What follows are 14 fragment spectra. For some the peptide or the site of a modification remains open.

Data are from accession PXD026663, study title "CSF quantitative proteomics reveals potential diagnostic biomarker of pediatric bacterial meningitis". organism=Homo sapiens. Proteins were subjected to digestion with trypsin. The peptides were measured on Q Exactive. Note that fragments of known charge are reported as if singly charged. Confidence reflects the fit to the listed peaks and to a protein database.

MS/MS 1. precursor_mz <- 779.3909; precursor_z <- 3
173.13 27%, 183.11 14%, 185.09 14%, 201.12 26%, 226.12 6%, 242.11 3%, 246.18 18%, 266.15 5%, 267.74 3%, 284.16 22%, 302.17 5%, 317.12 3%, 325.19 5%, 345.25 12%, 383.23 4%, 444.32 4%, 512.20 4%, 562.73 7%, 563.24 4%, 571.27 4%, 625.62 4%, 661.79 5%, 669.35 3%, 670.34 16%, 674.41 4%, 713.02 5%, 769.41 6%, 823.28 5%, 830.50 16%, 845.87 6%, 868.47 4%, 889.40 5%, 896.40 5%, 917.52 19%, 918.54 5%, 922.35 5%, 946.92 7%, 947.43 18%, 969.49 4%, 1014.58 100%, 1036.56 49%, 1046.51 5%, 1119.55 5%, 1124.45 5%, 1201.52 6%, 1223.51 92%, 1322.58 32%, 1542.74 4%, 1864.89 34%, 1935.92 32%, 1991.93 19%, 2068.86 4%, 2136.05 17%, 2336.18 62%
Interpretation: VTTVASHTSDSDVPSGVTEVVVK plus a sodium ion in place of a proton (+21.982 Da), site not determined
Confidence: very likely, 90%
Assignments:
| m/z | ion |
|---|---|
| 1014.58 | y10 |
| 1223.51 | b12 |
| 1864.89 | y18 |
| 1322.58 | b13 |
| 1935.92 | y19 |
| 173.13 | y3^2+ |
| 201.12 | b2 |
| 284.16 | b3-H2O |
| 1991.93 | b20 |
| 917.52 | y9 |
| 246.18 | y2 |
| 2136.05 | y21 |
| 830.50 | y8 |
| 183.11 | b2-H2O |
| 185.09 | internal PS |
| 345.25 | y3 |
| 946.92 | b19^2+ |
| 661.79 | b13^2+ |
| 302.17 | b3 |
| 383.23 | b4-H2O |
| 674.41 | y6 |
| 444.32 | y4 |
| 571.27 | internal PSGVTE |
| 242.11 | internal PSG |
| 669.35 | y13^2+ |

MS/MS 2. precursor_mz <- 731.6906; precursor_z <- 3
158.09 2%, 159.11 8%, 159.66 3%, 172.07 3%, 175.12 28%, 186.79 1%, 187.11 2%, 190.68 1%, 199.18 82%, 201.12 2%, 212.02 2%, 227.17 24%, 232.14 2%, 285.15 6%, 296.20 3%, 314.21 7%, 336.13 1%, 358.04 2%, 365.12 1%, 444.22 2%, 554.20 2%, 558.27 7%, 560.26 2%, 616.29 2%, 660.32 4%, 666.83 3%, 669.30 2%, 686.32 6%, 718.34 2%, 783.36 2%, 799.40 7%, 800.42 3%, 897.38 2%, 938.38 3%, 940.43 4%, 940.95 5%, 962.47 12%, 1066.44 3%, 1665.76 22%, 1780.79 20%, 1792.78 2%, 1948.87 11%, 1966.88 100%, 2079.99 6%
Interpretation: LISVDTEHSNIYLQNGPDR with a sodium ion in place of a proton (+21.982 Da); the site is not settled
Confidence: very likely, 90%
Assignments:
| m/z | ion |
|---|---|
| 1966.88 | y17 |
| 199.18 | a2 |
| 175.12 | y1 |
| 227.17 | b2 |
| 1665.76 | y14 |
| 1780.79 | y15 |
| 962.47 | y8 |
| 1948.87 | y17-H2O |
| 159.11 | internal SV-CO |
| 799.40 | y7 |
| 558.27 | y5 |
| 314.21 | b3 |
| 686.32 | y6 |
| 2079.99 | y18 |
| 940.43 | y16^2+ |
| 296.20 | b3-H2O |
| 172.07 | internal NG |
| 444.22 | y4 |
| 187.11 | internal SV |
| 201.12 | internal IS |
| 616.29 | b11^2+ |
| 158.09 | y1-NH3 |
| 669.30 | y6-NH3 |

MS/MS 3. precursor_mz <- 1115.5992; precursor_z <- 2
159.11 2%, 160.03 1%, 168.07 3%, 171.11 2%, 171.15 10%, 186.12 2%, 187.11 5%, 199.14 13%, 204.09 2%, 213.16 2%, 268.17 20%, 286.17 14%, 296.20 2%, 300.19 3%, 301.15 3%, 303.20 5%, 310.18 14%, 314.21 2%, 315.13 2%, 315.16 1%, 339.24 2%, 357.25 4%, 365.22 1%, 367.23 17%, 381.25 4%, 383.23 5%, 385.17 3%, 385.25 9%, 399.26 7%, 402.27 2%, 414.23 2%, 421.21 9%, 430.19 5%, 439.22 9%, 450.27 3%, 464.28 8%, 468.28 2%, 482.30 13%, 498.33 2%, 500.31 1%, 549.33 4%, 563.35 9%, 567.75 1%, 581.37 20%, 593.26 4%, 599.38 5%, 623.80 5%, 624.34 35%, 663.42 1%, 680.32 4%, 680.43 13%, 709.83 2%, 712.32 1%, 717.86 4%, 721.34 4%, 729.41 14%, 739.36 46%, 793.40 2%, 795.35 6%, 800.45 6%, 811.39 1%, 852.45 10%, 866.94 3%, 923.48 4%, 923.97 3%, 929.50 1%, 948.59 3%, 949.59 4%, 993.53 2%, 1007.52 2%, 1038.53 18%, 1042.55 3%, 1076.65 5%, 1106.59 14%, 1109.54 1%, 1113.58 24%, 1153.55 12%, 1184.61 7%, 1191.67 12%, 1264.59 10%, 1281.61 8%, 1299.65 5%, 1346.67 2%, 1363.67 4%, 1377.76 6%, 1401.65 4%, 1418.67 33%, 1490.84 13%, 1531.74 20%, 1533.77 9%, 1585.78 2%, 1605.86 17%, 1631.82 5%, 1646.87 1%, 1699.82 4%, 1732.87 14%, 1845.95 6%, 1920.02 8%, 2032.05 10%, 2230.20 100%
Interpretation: VVSVLTVVHQDW(ox)LNGKEYK
Confidence: toss-up, 55%
Not ruled out: VVSVLTVVH(ox)QDWLNGKEYK [long shot, 15%]; other [long shot, 30%]
The site of the modification is ambiguous.
Assignments (first sequence):
| m/z | ion |
|---|---|
| 2230.20 | p |
| 624.34 | y5 |
| 268.17 | b3-H2O |
| 581.37 | b6-H2O |
| 367.23 | b4-H2O |
| 286.17 | b3 |
| 1732.87 | y14 |
| 1106.59 | p-H2O^2+ |
| 310.18 | y2 |
| 680.43 | b7-H2O |
| 199.14 | b2 |
| 2032.05 | y17 |
| 171.15 | a2 |
| 439.22 | y3 |
| 385.25 | b4 |
| 421.21 | y3-H2O |
| 399.26 | internal VSVL |
| 1845.95 | y15 |
| 599.38 | b6 |
| 1631.82 | y13 |
| 923.48 | y15^2+ |
| 357.25 | a4 |
| 866.94 | y14^2+ |
| 1042.55 | b18^2+ |
| 300.19 | internal SVL |
| 498.33 | b5 |
| 296.20 | internal VLT-H2O |
| 314.21 | internal VLT |
| 1007.52 | y17-H2O^2+ |
| 1646.87 | b15-NH3 |
| 315.16 | internal GKE |

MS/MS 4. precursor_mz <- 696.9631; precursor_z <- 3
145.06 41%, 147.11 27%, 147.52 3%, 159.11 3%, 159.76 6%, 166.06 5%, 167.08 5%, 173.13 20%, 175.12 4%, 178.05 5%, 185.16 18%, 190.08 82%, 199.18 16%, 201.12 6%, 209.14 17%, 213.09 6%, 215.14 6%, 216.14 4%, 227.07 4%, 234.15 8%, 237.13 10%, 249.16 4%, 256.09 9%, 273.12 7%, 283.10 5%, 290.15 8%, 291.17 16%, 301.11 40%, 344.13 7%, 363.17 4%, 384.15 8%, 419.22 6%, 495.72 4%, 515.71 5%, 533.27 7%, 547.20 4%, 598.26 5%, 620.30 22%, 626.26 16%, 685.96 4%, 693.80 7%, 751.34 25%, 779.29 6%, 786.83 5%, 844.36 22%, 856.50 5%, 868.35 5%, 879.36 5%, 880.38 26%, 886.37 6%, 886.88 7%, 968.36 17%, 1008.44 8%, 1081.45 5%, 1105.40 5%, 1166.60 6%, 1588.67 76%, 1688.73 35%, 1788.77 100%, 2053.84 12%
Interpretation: GDQTVSDNELQEMSNQGSK with a sodium ion in place of a proton (+21.982 Da) (unlocalised)
Confidence: very likely, 90%
Assignments:
| m/z | ion |
|---|---|
| 1788.77 | y16 |
| 145.06 | a2 |
| 301.11 | b3 |
| 147.11 | y1 |
| 880.38 | y8 |
| 751.34 | y7 |
| 844.36 | y15^2+ |
| 620.30 | y6 |
| 173.13 | internal TV-CO |
| 968.36 | b9 |
| 291.17 | y3 |
| 384.15 | b4-H2O |
| 1008.44 | y9 |
| 234.15 | y2 |
| 693.80 | y12^2+ |
| 273.12 | a3 |
| 533.27 | y5 |
| 886.37 | y16-NH3^2+ |
| 419.22 | y4 |
| 201.12 | internal TV |
| 283.10 | b3-H2O |
| 1081.45 | b10 |
| 216.14 | y2-H2O |
| 495.72 | y9-H2O^2+ |

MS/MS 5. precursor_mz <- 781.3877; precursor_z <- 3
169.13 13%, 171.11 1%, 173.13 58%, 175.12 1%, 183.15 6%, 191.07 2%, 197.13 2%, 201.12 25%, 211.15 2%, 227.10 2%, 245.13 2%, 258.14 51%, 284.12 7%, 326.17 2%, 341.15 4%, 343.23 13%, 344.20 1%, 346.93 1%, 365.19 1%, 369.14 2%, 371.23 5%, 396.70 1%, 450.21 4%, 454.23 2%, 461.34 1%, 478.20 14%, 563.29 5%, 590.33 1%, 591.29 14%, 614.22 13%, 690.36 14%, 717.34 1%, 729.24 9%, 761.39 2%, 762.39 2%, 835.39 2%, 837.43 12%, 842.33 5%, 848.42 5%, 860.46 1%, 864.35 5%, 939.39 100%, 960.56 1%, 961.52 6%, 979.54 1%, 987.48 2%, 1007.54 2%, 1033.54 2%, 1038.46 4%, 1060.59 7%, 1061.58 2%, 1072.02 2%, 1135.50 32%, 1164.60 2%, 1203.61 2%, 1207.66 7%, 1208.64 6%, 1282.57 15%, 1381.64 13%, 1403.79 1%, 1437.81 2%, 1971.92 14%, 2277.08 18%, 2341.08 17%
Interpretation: SLGLPENHIVFPVPIDQC(cam)IDG and a sodium ion in place of a proton (+21.982 Da), position not fixed by the fragments
Confidence: very likely, 90%
Assignments:
| m/z | ion |
|---|---|
| 939.39 | y8 |
| 173.13 | a2 |
| 258.14 | b3 |
| 1135.50 | y10 |
| 201.12 | b2 |
| 1282.57 | y11 |
| 478.20 | internal PENH |
| 1971.92 | y17 |
| 690.36 | internal PENHIV |
| 591.29 | internal PENHI |
| 1381.64 | y12 |
| 614.22 | y5 |
| 343.23 | a4 |
| 169.13 | internal PV-CO |
| 729.24 | y6 |
| 1060.59 | b10 |
| 1207.66 | b11 |
| 183.15 | internal LP-CO |
| 961.52 | b9 |
| 842.33 | y7 |
| 371.23 | b4 |
| 848.42 | b8 |
| 341.15 | internal PEN |
| 1038.46 | y9 |
| 197.13 | internal PV |
| 245.13 | internal FP |
| 326.17 | internal PID |
| 211.15 | internal LP |
| 227.10 | internal PE |
| 1403.79 | b13 |
| 171.11 | internal LG |
| 365.19 | internal NHI |
| 344.20 | internal VFP |

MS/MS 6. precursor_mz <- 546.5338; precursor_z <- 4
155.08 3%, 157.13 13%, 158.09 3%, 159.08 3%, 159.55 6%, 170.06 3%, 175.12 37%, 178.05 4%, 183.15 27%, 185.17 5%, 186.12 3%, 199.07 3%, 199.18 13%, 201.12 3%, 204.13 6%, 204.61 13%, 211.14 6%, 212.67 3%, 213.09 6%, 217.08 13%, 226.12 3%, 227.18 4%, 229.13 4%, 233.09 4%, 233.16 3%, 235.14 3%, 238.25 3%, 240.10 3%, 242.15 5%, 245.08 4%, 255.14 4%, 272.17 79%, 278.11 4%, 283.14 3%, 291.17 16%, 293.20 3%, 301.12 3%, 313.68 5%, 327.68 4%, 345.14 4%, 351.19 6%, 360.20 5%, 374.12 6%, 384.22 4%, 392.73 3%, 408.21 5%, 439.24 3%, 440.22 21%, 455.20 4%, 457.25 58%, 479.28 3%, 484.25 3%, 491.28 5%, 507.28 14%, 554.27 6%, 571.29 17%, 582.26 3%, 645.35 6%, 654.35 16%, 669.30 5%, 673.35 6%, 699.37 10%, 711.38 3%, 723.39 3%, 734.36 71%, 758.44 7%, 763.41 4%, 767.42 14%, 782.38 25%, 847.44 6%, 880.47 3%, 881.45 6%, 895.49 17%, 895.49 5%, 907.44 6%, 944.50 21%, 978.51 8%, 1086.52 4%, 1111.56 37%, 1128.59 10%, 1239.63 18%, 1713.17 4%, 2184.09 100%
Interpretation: (carb)-RGHLFLQTDQPIYNPGQR
Confidence: likely, 70%
Not ruled out: other [long shot, 30%]
Assignments:
| m/z | ion |
|---|---|
| 734.36 | y6 |
| 457.25 | y4 |
| 175.12 | y1 |
| 1111.56 | b9 |
| 183.15 | internal PI-CO |
| 944.50 | y8 |
| 440.22 | y4-NH3 |
| 1239.63 | b10 |
| 895.49 | b7 |
| 571.29 | y5 |
| 654.35 | b5 |
| 507.28 | b4 |
| 767.42 | b6 |
| 217.08 | internal TD |
| 211.14 | internal PI |
| 847.44 | y7 |
| 554.27 | y5-NH3 |
| 242.15 | internal LQ |
| 360.20 | y3 |
| 327.68 | b5^2+ |
| 384.22 | b6^2+ |
| 229.13 | y4^2+ |
| 345.14 | internal QTD |
| 278.11 | internal YN |
| 199.07 | internal TD-H2O |
| 226.12 | internal QP |
| 158.09 | y1-NH3 |
| 155.08 | internal PG |
| 479.28 | a4 |
| 283.14 | internal PGQ |

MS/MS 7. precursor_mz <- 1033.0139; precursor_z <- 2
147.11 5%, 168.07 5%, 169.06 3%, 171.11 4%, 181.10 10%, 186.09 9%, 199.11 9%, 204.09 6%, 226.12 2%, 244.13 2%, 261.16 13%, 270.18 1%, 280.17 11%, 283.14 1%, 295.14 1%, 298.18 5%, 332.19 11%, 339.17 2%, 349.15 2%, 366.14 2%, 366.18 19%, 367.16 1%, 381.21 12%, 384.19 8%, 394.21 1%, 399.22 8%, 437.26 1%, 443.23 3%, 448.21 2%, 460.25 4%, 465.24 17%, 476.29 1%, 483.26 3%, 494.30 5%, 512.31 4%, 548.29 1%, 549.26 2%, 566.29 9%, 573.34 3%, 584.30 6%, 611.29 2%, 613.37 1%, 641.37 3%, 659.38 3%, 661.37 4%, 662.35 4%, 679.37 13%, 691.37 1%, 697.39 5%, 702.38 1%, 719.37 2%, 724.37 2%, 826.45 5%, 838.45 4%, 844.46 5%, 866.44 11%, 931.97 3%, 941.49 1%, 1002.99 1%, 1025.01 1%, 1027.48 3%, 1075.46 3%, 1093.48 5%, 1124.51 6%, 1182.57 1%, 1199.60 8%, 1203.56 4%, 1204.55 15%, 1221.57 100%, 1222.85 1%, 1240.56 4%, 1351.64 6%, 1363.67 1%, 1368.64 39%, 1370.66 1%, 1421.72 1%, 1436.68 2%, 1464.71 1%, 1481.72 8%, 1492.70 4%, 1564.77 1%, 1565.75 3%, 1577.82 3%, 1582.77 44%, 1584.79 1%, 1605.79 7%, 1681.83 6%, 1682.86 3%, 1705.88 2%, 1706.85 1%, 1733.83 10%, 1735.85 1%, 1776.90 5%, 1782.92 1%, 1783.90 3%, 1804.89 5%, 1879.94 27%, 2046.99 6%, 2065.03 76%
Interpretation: ANPTVTLFPPSSEELQANK + a sodium ion in place of a proton (+21.982 Da) (site open)
Confidence: very likely, 90%
Assignments:
| m/z | ion |
|---|---|
| 1221.57 | y11 |
| 2065.03 | p |
| 1582.77 | y14 |
| 1368.64 | y12 |
| 1879.94 | y17 |
| 366.18 | b4-H2O |
| 465.24 | b5-H2O |
| 1204.55 | y11-NH3 |
| 261.16 | y2 |
| 679.37 | b7-H2O |
| 332.19 | y3 |
| 280.17 | internal PTV-H2O |
| 181.10 | internal PT-H2O |
| 1733.83 | b16 |
| 186.09 | b2 |
| 566.29 | b6-H2O |
| 199.11 | internal PT |
| 1481.72 | y13 |
| 399.22 | internal PTVT |
| 384.19 | b4 |
| 1605.79 | b15 |
| 1351.64 | y12-NH3 |
| 1124.51 | y10 |
| 584.30 | b6 |
| 1681.83 | y15 |
| 844.46 | b8 |
| 298.18 | internal PTV |
| 697.39 | b7 |
| 826.45 | b8-H2O |
| 1804.89 | b17 |
| 147.11 | y1 |
| 1203.56 | y11-H2O |
| 171.11 | internal PT-CO |
| 1492.70 | b14 |
| 512.31 | internal PTVTL |
| 460.25 | y4 |
| 1565.75 | y14-NH3 |
| 443.23 | y4-NH3 |
| 573.34 | y5 |
| 483.26 | b5 |
| 1027.48 | y9 |
| 169.06 | b2-NH3 |
| 931.97 | y17-NH3^2+ |
| 244.13 | y2-NH3 |
| 611.29 | y11^2+ |
| 1363.67 | b13 |
| 702.38 | y6 |
| 283.14 | b3 |
| 1464.71 | y13-NH3 |
| 367.16 | b4-NH3 |
| 1782.92 | y16 |
| 1564.77 | y14-H2O |

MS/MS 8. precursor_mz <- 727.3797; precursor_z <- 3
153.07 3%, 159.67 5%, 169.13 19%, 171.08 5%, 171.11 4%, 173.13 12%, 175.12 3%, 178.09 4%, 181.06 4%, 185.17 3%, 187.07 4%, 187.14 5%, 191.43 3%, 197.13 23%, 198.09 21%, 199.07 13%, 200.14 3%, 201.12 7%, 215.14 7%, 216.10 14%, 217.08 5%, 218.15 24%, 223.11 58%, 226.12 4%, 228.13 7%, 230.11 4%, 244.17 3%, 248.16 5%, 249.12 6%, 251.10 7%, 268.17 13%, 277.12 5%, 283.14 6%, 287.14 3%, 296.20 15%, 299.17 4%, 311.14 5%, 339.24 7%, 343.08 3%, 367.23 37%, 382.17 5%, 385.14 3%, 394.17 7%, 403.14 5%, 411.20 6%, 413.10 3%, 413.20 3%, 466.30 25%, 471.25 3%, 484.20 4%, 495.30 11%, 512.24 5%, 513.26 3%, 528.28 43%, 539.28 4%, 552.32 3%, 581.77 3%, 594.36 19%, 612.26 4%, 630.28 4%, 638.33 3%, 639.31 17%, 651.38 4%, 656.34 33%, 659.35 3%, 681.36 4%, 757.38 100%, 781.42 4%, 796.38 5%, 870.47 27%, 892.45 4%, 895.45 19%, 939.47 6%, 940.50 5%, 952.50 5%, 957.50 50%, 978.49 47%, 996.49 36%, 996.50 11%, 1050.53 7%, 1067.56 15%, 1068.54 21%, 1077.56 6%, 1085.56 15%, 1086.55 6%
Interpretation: VPVAVQGEDTVQSLTQGD(-h2o)GVAK
Confidence: very likely, 85%
Not ruled out: other [long shot, 15%]
Assignments:
| m/z | ion |
|---|---|
| 757.38 | y8 |
| 957.50 | y10 |
| 978.49 | b10-H2O |
| 528.28 | y6 |
| 367.23 | b4 |
| 656.34 | y7 |
| 870.47 | y9 |
| 466.30 | b5 |
| 218.15 | y2 |
| 197.13 | b2 |
| 1068.54 | y11-NH3 |
| 198.09 | internal QS-H2O |
| 895.45 | b9 |
| 169.13 | a2 |
| 594.36 | b6 |
| 639.31 | y7-NH3 |
| 1085.56 | y11 |
| 296.20 | b3 |
| 1067.56 | y11-H2O |
| 216.10 | internal QS |
| 268.17 | internal PVA |
| 199.07 | internal DT-H2O |
| 996.50 | b10 |
| 228.13 | internal VQ |
| 201.12 | y2-NH3 |
| 339.24 | a4 |
| 215.14 | internal LT |
| 1077.56 | b11-H2O |
| 187.14 | internal LT-CO |
| 403.14 | internal GEDT |
| 217.08 | internal DT |
| 311.14 | internal GD(-h2o)GV |
| 187.07 | internal GE |
| 651.38 | b7 |
| 230.11 | internal TQ |
| 171.11 | internal VA |
| 299.17 | internal AVQ |
| 638.33 | y7-H2O |
| 287.14 | internal TQG |
| 200.14 | y2-H2O |

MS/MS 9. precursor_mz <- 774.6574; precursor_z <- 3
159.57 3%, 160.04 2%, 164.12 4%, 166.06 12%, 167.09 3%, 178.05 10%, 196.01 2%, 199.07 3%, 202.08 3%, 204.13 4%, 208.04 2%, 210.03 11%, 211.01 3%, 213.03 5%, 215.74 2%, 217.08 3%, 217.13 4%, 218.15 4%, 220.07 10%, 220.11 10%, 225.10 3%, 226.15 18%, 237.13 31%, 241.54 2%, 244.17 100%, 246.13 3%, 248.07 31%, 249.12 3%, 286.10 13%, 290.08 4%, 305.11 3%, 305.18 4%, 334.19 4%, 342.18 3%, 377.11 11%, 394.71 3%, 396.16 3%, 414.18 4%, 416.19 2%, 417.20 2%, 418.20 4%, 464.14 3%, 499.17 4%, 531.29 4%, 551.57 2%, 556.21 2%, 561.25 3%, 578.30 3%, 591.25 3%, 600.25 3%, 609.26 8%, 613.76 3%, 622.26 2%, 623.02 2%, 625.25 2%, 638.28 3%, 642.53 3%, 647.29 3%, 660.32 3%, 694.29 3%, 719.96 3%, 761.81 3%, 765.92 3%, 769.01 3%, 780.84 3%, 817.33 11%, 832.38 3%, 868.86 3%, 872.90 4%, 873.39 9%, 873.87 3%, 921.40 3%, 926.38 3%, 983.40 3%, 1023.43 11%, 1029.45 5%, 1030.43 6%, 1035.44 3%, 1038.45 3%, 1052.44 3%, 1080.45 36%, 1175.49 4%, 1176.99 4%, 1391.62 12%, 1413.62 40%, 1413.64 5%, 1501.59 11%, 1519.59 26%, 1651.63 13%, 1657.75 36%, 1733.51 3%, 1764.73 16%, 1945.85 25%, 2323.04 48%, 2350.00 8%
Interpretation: no reliable match

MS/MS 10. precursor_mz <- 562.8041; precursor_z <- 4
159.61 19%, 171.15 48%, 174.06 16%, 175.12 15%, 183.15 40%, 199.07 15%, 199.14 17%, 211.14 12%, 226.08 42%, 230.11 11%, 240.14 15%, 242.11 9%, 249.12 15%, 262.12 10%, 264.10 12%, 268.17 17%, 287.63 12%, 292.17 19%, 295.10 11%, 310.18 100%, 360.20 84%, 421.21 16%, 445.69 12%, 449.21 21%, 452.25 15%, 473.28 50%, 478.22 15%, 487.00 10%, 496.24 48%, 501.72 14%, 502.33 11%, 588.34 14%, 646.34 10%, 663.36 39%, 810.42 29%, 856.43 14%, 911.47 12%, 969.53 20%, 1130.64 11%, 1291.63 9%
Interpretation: VVEKPSTDLPLGTTFW(kyn)LGQR
Confidence: toss-up, 40%
Not ruled out: other [toss-up, 60%]
Assignments:
| m/z | ion |
|---|---|
| 310.18 | b3-H2O |
| 360.20 | y3 |
| 473.28 | y4 |
| 171.15 | a2 |
| 183.15 | internal LP-CO |
| 663.36 | y5 |
| 810.42 | y6 |
| 969.53 | b9 |
| 268.17 | b5-H2O^2+ |
| 199.14 | b2 |
| 249.12 | internal TF |
| 175.12 | y1 |
| 856.43 | b8 |
| 211.14 | internal LP |
| 911.47 | y7 |
| 646.34 | y5-NH3 |

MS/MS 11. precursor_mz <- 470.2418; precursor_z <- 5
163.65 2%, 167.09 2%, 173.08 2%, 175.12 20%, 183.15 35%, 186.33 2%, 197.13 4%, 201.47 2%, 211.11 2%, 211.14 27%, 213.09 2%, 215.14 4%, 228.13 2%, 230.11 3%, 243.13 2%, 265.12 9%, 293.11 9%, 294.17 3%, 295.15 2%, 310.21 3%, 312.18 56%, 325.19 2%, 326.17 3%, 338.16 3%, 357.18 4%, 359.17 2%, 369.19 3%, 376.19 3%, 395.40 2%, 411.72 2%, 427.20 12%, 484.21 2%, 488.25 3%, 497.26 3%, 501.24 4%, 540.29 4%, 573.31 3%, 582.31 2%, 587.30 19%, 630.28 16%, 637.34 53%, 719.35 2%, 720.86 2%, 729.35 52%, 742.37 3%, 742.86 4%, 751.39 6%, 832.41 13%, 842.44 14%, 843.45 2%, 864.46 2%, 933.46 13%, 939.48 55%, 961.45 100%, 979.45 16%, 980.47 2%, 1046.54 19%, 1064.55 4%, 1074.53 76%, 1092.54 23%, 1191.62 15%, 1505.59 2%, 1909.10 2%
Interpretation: (cam)-EGAIHREELVYELNPLDHR
Confidence: toss-up, 55%
Not ruled out: EGAIH(cam)REELVYELNPLDHR [long shot, 10%]; other [long shot, 35%]
The site of the modification is ambiguous.
Assignments (first sequence):
| m/z | ion |
|---|---|
| 961.45 | b8-H2O |
| 1074.53 | b9-H2O |
| 312.18 | y2 |
| 637.34 | y5 |
| 183.15 | internal PL-CO |
| 211.14 | internal PL |
| 1092.54 | b9 |
| 175.12 | y1 |
| 587.30 | b10-H2O^2+ |
| 979.45 | b8 |
| 1191.62 | b10 |
| 832.41 | b7-H2O |
| 427.20 | y3 |
| 293.11 | internal YE |
| 265.12 | internal YE-CO |
| 751.39 | y6 |
| 1064.55 | a9 |
| 540.29 | y4 |
| 357.18 | internal ELN |
| 742.86 | b12^2+ M+1 |
| 215.14 | internal EL-CO |
| 376.19 | y6^2+ |
| 326.17 | internal PLD |
| 294.17 | y2-H2O |
| 497.26 | y8^2+ |
| 488.25 | y8-H2O^2+ |
| 742.37 | b12^2+ |
| 864.46 | y7 |
| 325.19 | internal LNP |
| 243.13 | internal EL |
| 228.13 | internal LN |
| 295.15 | y2-NH3 |

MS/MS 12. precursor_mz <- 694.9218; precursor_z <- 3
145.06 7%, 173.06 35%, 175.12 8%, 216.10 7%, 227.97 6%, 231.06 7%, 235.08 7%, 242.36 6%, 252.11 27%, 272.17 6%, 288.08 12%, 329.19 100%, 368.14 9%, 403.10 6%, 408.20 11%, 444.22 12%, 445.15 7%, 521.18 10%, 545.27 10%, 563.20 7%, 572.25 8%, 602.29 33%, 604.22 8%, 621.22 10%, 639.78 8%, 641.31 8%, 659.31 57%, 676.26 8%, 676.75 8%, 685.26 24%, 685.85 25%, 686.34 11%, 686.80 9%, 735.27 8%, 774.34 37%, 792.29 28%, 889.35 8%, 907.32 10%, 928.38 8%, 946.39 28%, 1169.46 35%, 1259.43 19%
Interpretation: NHGVDDD(-h2o)GDDDGDDGGTDGPR
Confidence: toss-up, 40%
Not ruled out: NHGVD(-h2o)DDGDDDGDDGGTDGPR [long shot, 25%]; NHGVDD(-h2o)DGDDDGDDGGTDGPR [long shot, 25%]
The site of the modification is ambiguous.
Assignments (first sequence):
| m/z | ion |
|---|---|
| 329.19 | y3 |
| 659.31 | y7 |
| 774.34 | y8 |
| 173.06 | internal GD |
| 602.29 | y6 |
| 946.39 | y10 |
| 792.29 | b8 |
| 252.11 | b2 |
| 444.22 | y4 |
| 288.08 | internal GDD |
| 408.20 | b4 |
| 621.22 | b6-NH3 |
| 907.32 | b9 |
| 545.27 | y5 |
| 368.14 | b7^2+ |
| 735.27 | b7 |
| 175.12 | y1 |
| 889.35 | y9 |
| 928.38 | y10-H2O |
| 641.31 | y7-H2O |
| 145.06 | internal GD-CO |
| 235.08 | b2-NH3 |
| 445.15 | b9-H2O^2+ |
| 231.06 | internal DD |
| 216.10 | internal GGT |
| 272.17 | y2 |

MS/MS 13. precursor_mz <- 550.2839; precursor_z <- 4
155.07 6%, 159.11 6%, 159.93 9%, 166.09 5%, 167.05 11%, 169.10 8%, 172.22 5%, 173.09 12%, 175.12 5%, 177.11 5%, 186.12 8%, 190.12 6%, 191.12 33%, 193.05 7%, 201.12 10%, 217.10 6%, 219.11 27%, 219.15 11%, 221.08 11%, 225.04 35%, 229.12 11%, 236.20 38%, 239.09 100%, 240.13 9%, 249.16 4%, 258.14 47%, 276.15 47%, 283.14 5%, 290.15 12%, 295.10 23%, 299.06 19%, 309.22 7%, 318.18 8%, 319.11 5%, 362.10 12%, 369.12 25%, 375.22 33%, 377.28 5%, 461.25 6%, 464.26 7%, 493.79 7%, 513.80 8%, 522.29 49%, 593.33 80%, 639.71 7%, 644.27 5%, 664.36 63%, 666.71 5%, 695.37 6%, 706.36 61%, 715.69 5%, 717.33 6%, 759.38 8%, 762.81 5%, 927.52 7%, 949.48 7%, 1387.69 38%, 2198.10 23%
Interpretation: ATKEQLK(cam)AVMDDFAAFVEK
Confidence: long shot, 30%
Not ruled out: ATK(cam)EQLKAVMDDFAAFVEK [long shot, 20%]; ATKE(cam)QLKAVMDDFAAFVEK [long shot, 15%]; (cam)-ATKEQLKAVMDDFAAFVEK [long shot, 5%]; other [long shot, 30%]
The site of the modification is ambiguous.
Assignments (first sequence):
| m/z | ion |
|---|---|
| 593.33 | y5 |
| 664.36 | y6 |
| 522.29 | y4 |
| 258.14 | y2-H2O |
| 276.15 | y2 |
| 1387.69 | b12 |
| 375.22 | y3 |
| 362.10 | internal MDD |
| 173.09 | b2 |
| 290.15 | internal FAA |
| 318.18 | internal AFV |
| 513.80 | b9^2+ |
| 949.48 | y16^2+ |
| 464.26 | b8^2+ |
| 927.52 | b8 |

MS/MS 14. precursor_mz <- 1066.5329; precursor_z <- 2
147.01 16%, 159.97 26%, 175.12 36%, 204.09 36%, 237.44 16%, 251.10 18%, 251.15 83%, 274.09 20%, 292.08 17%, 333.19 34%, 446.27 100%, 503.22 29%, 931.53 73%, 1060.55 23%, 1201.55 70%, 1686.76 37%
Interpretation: LHTEAQIQEEGTVVELTGR plus a sodium ion in place of a proton (+21.982 Da), site not determined
Confidence: toss-up, 40%
Not ruled out: other [toss-up, 60%]
Assignments:
| m/z | ion |
|---|---|
| 446.27 | y4 |
| 251.15 | b2 |
| 931.53 | y9 |
| 1201.55 | b10 |
| 175.12 | y1 |
| 333.19 | y3 |
| 503.22 | b4 |